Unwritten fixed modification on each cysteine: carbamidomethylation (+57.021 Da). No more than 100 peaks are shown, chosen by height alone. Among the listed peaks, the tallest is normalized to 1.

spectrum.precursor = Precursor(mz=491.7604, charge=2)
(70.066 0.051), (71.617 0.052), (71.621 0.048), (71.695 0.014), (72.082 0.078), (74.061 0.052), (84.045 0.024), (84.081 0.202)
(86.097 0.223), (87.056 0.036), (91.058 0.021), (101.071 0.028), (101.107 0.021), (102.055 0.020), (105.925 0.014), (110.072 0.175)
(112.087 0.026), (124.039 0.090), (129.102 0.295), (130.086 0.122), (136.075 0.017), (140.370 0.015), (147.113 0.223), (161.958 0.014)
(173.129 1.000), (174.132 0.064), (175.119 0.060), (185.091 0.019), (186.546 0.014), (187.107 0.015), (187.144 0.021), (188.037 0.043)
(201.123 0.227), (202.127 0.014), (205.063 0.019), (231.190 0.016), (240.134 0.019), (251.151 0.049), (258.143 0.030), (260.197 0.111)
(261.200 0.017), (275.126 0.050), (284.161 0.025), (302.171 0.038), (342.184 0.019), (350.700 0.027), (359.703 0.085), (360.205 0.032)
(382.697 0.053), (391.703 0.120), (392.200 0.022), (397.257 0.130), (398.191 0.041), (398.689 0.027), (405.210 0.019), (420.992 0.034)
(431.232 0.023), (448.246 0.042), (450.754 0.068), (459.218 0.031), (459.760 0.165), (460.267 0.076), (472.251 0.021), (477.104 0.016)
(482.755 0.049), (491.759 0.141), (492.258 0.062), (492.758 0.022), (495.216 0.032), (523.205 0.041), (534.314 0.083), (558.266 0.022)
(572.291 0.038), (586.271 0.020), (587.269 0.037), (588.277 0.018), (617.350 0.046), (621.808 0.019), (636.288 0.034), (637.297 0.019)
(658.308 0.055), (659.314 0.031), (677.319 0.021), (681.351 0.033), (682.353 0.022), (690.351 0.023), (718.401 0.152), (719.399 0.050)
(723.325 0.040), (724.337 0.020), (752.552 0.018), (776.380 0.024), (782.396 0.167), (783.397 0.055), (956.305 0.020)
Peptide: SLTM(+15.99)HHLK
Assignment confidence: very strong
Could also be: none in contention
Modifications: oxidation on M4; Precursor mass error: -0.3 ppm; Cleavages seen: 7 of 7; Source protein: Protein zyg-11 homolog B (ZYG11B, Q9C0D3); Residues the ladder does not order: none
Fragment assignments:
147.113 → y1
260.197 → y2
397.257 → y3
534.314 → y4
681.351 → y5
782.396 → y6
391.703 → y6++
448.246 → y7++
201.123 → b2
302.171 → b3
586.271 → b5
723.325 → b6
129.102 → y1-H2O
130.086 → y1-NH3
617.350 → y5-CH4SO
718.401 → y6-CH4SO
359.703 → y6-CH4SO++
382.697 → y6-H2O++
284.161 → b3-H2O
173.129 → a2
558.266 → a5
459.760 → precursor-CH4SO++
482.755 → precursor-H2O++
491.759 → precursor++
251.151 → internal HL
275.126 → internal HH
523.205 → internal TM(+15.99)HH
74.061 → imm. T
84.081 → imm. K-NH3
86.097 → imm. L/I
101.107 → imm. K
110.072 → imm. H
174.132 → a2 M+1
202.127 → b2 M+1
261.200 → y2 M+1
360.205 → y6-CH4SO++ M+1
392.200 → y6++ M+1
460.267 → precursor-CH4SO++ M+1
492.258 → precursor++ M+1
492.758 → precursor++ M+2
682.353 → y5 M+1
719.399 → y6-CH4SO M+1
724.337 → b6 M+1
783.397 → y6 M+1

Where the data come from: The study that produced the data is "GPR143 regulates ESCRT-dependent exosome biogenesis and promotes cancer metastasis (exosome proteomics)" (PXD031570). organism=Homo sapiens. The sample: strain: MCF7; material: exosomes. Instrument: Q Exactive.